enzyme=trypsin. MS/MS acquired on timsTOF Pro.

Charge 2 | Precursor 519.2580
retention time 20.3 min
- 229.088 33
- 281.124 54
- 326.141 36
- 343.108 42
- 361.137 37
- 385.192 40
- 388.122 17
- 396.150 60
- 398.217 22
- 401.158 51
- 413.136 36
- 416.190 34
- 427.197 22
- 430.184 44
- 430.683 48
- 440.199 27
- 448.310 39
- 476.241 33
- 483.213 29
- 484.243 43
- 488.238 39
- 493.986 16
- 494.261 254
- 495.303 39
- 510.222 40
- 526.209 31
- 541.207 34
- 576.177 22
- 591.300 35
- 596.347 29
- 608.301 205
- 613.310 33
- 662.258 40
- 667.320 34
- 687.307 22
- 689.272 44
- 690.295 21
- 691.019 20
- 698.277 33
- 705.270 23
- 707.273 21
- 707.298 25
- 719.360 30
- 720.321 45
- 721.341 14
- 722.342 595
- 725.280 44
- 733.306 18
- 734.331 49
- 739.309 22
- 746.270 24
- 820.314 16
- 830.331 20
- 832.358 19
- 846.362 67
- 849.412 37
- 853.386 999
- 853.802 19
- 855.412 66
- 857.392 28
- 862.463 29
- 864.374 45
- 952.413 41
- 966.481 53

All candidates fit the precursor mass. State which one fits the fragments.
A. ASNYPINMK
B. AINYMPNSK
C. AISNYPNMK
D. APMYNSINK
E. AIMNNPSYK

AIMNNPSYK, listed as E. b and y ions matched in the spectrum: 1 for A, 3 for B, 3 for C, 1 for D and 6 for E.

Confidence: 0.99
Assigned peaks:
ion	m/z
y4	494.261
y5	608.301
y6	722.342
y7	853.386
y7^2	427.197
y8	966.481